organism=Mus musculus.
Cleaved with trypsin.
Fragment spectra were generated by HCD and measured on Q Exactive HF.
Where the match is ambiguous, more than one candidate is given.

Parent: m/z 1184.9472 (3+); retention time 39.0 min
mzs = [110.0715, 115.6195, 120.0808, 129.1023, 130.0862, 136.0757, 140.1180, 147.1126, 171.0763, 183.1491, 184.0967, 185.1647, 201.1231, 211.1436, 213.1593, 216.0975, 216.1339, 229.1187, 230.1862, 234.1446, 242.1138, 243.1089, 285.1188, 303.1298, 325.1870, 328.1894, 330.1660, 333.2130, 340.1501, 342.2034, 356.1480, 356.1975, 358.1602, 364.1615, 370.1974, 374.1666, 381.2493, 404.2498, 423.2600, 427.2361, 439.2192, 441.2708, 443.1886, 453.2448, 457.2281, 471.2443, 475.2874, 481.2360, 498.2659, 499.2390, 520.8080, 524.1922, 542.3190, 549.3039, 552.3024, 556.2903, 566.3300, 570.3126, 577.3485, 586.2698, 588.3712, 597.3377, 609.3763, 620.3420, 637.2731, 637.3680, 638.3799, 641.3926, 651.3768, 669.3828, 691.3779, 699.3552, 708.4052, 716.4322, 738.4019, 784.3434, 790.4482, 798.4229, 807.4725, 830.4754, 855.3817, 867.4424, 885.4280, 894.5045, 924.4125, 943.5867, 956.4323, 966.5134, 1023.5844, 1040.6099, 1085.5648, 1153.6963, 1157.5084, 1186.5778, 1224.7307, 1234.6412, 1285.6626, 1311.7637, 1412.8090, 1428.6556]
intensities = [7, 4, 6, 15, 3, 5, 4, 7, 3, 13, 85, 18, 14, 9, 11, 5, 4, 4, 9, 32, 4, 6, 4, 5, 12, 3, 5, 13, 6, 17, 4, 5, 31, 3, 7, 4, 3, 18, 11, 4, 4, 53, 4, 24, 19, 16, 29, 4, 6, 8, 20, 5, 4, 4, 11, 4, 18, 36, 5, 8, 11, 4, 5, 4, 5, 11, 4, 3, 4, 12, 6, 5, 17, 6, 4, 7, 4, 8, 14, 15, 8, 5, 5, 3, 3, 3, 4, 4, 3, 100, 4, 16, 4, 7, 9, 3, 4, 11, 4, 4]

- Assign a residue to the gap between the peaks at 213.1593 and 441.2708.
  Spacing 228.1115 -> lysine (K) with succinylation, residue mass 228.1110.

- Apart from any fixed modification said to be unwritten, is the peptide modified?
  Yes, specifically succinylation on K3 and carbamidomethylation on C13.

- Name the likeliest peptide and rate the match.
    VLK[Succinyl]EVESVTPEHC[Carbamidomethyl]IFASNTSALPINQIAAVSK, probability 99%

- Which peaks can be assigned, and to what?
  147.11 y1, 234.14 y2, 333.21 y3, 404.25 y4, 475.29 y5, 588.37 y6, 716.43 y7, 830.48 y8, 1040.61 y10, 520.81 y10^2+, 1153.70 y11, 577.35 y11^2+, 1224.73 y12, 1311.76 y13, 1412.81 y14, 1234.64 y23^2+, 213.16 b2, 441.27 b3, 570.31 b4, 669.38 b5, 798.42 b6, 1085.56 b9, 129.10 y1-18, 130.09 y1-17, 216.13 y2-18, 1023.58 y10-17, 423.26 b3-18, 552.30 b4-18, 651.38 b5-18, 867.44 b7-18, 966.51 b8-18, 185.16 a2, 542.32 a4, 183.15 LP-28 internal, 201.12 VT internal, 211.14 LP internal, 216.10 NT internal, 229.12 EV internal, 243.11 NQ internal, 285.12 SNT-18 internal, 303.13 SNT internal, 325.19 PIN internal, 330.17 K[Succinyl]E-28 internal, 340.15 K[Succinyl]E-18 internal, 342.20 LK[Succinyl] internal, 358.16 K[Succinyl]E internal, 364.16 PEH internal, 374.17 ASNT internal, 439.22 K[Succinyl]EV-18 internal, 453.24 PINQ internal, 457.23 K[Succinyl]EV internal, 471.24 LK[Succinyl]E internal, 524.19 PEHC[Carbamidomethyl] internal, 566.33 PINQI internal, 586.27 K[Succinyl]EVE internal, 637.27 PEHC[Carbamidomethyl]I internal, 637.37 PINQIA internal, 784.34 PEHC[Carbamidomethyl]IF internal, 110.07 imm. H, 120.08 imm. F

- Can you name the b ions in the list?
  b2, b3, b4, b5, b6 and b9.

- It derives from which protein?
  Trifunctional enzyme subunit alpha, mitochondrial (Hadha, Q8BMS1), residues 458 to 489.

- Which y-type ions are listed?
  y1, y2, y3, y4, y5, y6, y7, y8, y10, y11, y12, y13, y14 and y23.

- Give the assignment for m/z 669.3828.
  m/z 669.3828 represents b5, namely the first 5 residues (VLKEV), charge 1+.